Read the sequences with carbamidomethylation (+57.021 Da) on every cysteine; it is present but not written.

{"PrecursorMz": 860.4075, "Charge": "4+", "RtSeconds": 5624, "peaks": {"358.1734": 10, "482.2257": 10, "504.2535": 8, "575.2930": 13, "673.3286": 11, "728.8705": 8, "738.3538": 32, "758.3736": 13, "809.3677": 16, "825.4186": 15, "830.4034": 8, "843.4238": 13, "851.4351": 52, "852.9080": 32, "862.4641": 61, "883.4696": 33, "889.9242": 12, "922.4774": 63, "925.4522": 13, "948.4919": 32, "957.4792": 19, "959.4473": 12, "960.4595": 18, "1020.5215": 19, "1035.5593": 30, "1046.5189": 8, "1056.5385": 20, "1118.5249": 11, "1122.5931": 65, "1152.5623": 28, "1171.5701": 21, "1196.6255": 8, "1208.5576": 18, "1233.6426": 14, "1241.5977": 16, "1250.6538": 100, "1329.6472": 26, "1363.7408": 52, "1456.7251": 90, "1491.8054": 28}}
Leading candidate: KAELQMEEPFGEEAAAEKEGDEHPLSPGEQR [0.90]
Modifications: none
Calculated monoisotopic mass: 3437.5681 Da
Error: +9.5 ppm
Matched intensity: 12%
Species: Toxoplasma gondii
Measured neutral mass: 3437.601 Da
Order not fixed by the main ion series: K1-E7, P9-F10, G11-A14, A16-D21, P24-L25, S26-R31
Fragment assignments: 883.4696 is y8+, 1020.5215 is y9+, 925.4522 is y17++, 575.2930 is y10++, 889.9242 is y16++, 959.4473 is b8+, 673.3286 is y6+, 1118.5249 is y21++, 830.4034 is b7+
Likely interfering peptide: TQQIQSLALYAGQSGR, charge 2, m/z 860.96; its peaks: 358.1734 is b3+, 504.2535 is y5+, 738.3538 is y7+, 922.4774 is y9+, 1035.5593 is y10+, 1122.5931 is y11+, 1250.6538 is y12+, 1363.7408 is y13+, 1491.8054 is y14+

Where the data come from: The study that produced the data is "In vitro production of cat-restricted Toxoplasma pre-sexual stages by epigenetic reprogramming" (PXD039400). Organisms in this study: Homo sapiens and Toxoplasma gondii RH. The sample: strain: RH AP2XII-1 mAID / AP2XI-2 mAID; material: infected human foreskin fibroblast cells; genotype: AP2XII-1 and AP2XI-2 conditional double knockdown (auxin-inducible degron); treatment: indole-3-acetic acid (AP2 depletion); time: 48 h; medium: DMEM with 10% fetal bovine serum. Peptides were produced with trypsin as the protease. Note that the instrument was Q Exactive HF.